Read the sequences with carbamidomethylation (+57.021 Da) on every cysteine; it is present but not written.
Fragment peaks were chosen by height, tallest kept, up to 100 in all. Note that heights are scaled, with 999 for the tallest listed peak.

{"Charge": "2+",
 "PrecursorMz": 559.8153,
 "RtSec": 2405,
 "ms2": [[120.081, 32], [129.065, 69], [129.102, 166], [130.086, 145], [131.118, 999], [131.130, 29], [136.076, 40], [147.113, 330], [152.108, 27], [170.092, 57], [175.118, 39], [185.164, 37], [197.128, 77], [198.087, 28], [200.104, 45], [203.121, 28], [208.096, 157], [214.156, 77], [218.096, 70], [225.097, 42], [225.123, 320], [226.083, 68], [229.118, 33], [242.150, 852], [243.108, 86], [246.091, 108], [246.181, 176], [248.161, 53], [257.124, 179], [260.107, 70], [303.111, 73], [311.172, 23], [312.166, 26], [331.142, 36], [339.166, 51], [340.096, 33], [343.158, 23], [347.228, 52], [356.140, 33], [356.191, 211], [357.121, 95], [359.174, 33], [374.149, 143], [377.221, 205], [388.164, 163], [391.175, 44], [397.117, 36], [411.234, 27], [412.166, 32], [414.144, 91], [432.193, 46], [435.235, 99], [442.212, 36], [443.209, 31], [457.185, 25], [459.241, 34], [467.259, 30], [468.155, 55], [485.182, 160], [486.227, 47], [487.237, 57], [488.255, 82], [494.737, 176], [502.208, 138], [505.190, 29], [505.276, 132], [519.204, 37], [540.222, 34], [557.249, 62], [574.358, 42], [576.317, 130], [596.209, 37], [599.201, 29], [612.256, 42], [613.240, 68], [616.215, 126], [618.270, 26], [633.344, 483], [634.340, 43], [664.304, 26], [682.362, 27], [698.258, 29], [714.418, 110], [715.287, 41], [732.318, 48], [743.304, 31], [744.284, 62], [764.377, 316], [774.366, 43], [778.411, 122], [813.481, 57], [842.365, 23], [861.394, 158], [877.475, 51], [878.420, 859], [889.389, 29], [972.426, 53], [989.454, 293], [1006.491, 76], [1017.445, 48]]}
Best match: GAIVGM(ox)GAVVTK
Chance of being right: 99%
Modified residues: oxidation on M6 | Monoisotopic mass: 1117.6165 Da | Explained intensity: 20% | Bond coverage: 7 of 11 | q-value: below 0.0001 | Protein match: Acetyl transferase protein (Rmet_1168, Q1LP72) | Stretches of unproven order: G1-A2, G5-M6, G7-V9
Marked peaks: 147.113 is y1+, 248.161 is y2+, 347.228 is y3+, 574.358 is y6+, 778.411 is y8+, 877.475 is y9+, 129.065 is b2+, 242.150 is b3+, 129.102 is y1-H2O+, 130.086 is y1-NH3+, 714.418 is y8-CH4SO+, 813.481 is y9-CH4SO+, 214.156 is a3+
Likely co-fragmented peptide: LQNMGAQMVK, charge 2, m/z 560.29; its peaks: 246.181 is y2+, 356.191 is b3+, 377.221 is y3+, 505.276 is y4+, 576.317 is y5+, 764.377 is y7+, 878.420 is y8+

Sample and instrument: The specimen is from Cupriavidus metallidurans CH34. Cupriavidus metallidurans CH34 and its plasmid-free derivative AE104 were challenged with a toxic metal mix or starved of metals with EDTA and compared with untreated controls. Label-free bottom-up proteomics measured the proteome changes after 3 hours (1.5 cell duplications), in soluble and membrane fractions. Recorded for this sample: medium: Tris-buffered mineral salt medium with sodium gluconate. Digest: trypsin. The peptide ions were fragmented by HCD; the mass spectrometer was Orbitrap Exploris 480.